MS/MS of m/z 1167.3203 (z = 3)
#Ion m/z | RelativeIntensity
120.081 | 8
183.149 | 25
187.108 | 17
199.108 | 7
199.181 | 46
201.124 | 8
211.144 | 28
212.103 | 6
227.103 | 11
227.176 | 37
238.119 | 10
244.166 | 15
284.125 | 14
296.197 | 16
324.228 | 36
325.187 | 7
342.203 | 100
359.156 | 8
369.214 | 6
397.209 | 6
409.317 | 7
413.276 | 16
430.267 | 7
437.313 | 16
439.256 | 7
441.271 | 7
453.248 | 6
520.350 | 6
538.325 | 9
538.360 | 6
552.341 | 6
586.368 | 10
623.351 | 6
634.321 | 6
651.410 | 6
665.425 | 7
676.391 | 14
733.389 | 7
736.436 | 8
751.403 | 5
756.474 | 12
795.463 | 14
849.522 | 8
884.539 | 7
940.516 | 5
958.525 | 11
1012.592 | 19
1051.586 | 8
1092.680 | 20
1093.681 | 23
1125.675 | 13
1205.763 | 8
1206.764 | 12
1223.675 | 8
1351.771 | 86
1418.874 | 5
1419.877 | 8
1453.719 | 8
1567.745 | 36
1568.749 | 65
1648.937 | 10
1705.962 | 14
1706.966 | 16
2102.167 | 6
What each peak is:
b3: 342.20
y13: 1351.77
a2: 199.18
b2: 227.18
internal PIL: 324.23
internal PI: 211.14
internal PI-CO: 183.15
y10: 1012.59
internal VS: 187.11
a4: 413.28
internal PILL: 437.31
y17 M+1: 1706.97
y13²⁺: 676.39
y17: 1705.96
internal PEG: 284.13
y11: 1125.68
y7: 756.47
internal PE: 227.10
y16: 1648.94
y5: 586.37
b5: 538.33
y21²⁺: 1051.59
internal TV: 201.12
internal TEQ: 359.16
internal PT: 199.11
internal VPEL: 439.26
internal GLGP: 325.19
y8: 884.54
b4: 441.27
y4: 430.27
internal PEGL: 397.21
y21: 2102.17
internal LGPT: 369.21
b6: 651.41
internal PILLT: 538.36
Leading candidate: LLDVPILLTEQYPEGLGPTVPELGAQGIRPVSK
Posterior probability: 0.90
Competing matches: none in contention
Modifications: none
Chemical formula: C160H263N39O48
Monoisotopic mass: 3498.9338 Da
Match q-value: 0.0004
Protein match: Isochorismatase domain-containing protein 2A (Isoc2a, P85094)
Residues: 50-82
Taxon: Mus musculus

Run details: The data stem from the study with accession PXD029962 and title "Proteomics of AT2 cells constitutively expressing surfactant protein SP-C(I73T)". The analysed material came from Mus musculus. The sample: strain: C57BL/6J; material: isolated lung alveolar type 2 cells; genotype: wild type (WT/CreERT). Protease for the digest: trypsin. Data were collected with HCD fragmentation on Q Exactive HF.